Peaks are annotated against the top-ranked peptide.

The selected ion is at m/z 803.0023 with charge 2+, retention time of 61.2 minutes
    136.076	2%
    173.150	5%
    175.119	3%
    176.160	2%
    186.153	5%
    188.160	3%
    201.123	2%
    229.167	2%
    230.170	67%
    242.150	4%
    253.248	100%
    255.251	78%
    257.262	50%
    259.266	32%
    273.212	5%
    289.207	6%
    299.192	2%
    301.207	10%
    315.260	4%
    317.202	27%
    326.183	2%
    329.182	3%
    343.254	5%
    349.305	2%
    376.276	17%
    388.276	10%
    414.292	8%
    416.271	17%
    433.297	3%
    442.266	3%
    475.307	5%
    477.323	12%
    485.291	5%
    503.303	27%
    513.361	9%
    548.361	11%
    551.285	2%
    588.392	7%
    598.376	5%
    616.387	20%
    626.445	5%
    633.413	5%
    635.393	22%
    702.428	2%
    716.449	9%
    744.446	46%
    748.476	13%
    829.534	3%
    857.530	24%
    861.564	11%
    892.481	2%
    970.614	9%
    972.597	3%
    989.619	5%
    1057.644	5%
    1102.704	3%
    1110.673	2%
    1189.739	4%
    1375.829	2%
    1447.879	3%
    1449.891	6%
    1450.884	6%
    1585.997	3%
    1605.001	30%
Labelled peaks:
376.276 y1 +K(tmt)
477.323 y2 +T
548.361 y3 +A
635.393 y4 +S
748.476 y5 +I
861.564 y6 +L
989.619 y7 +Q
1102.704 y8 +L
1189.739 y9 +S
317.202 b1 +(tmt)-S
416.271 b2 +V
503.303 b3 +S
616.387 b4 +L
744.446 b5 +Q
857.530 b6 +L
970.614 b7 +I
1057.644 b8 +S
972.597 y7-NH3
485.291 b3-H2O
598.376 b4-H2O
1110.673 b9-H2O
289.207 a1
388.276 a2
475.307 a3
588.392 a4
716.449 a5
829.534 a6
1605.001 p
329.182 internal SLQ
442.266 internal SLQL
230.170 cleaved tag
Suggested sequence: (tmt)-SVSLQLISATK(tmt) (confidence 99%)
Mods: a TMT 6/10/11-plex tag on the N-terminus and a TMT 6/10/11-plex tag on K11 | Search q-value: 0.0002 | Order not fixed by the main ion series: none

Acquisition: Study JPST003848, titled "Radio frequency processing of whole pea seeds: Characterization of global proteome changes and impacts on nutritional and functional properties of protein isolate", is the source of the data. Sample: Lathyrus oleraceus subsp. oleraceus. Conditions of this sample: material: seed protein isolate. Digest: trypsin. MS instrument: Q Exactive.